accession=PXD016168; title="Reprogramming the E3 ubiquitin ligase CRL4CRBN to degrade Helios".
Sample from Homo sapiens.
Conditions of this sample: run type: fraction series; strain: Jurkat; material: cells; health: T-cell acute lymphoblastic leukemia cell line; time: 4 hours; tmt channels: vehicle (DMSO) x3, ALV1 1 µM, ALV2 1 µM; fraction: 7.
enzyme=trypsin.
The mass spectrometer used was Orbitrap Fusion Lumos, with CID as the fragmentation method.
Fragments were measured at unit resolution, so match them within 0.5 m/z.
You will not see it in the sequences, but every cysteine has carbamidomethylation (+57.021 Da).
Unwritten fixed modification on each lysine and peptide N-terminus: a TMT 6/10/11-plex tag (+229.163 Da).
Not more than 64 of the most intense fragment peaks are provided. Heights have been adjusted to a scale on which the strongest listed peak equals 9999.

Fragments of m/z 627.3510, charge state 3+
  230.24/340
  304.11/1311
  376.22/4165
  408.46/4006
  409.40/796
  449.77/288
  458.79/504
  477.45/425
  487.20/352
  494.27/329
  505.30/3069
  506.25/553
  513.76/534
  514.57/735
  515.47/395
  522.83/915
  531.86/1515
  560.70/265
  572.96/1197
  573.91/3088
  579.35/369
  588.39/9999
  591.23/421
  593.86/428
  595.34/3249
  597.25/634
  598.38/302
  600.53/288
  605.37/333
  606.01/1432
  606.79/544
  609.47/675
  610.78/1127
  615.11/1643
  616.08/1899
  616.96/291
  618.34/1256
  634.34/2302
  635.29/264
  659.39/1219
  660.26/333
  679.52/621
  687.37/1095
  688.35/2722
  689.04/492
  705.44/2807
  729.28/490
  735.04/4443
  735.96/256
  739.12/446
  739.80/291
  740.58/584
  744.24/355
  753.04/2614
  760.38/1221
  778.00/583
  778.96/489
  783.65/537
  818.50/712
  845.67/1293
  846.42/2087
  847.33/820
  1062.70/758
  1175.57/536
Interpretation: QTSLTSSQLAEEK (prob. 99%)
Molecular formula: C74[13C]8H140N18[15N]2O29 | Mass error: +0.4 ppm | Share of listed intensity explained: 49% | Taxon: Homo sapiens | Stretches of unproven order: Q1-L4, S6-Q8
Assignments:
- 376.22: y1+
- 505.30: y2+
- 634.34: y3+
- 705.44: y4+
- 818.50: y5+
- 560.70: y8++
- 659.39: b4+
- 760.38: b5+
- 531.86: b8++
- 1175.57: b9+
- 588.39: b9++
- 487.20: y2-H2O+
- 687.37: y4-H2O+
- 458.79: b7-H2O++
- 522.83: b8-H2O++
- 579.35: b9-H2O++
- 615.11: b10-H2O++
- 688.35: b11++ or y4-NH3+
- 753.04: b12++ or y12-H2O++
- 506.25: y2+ 13C
- 635.29: y3+ 13C
- 660.26: b4+ 13C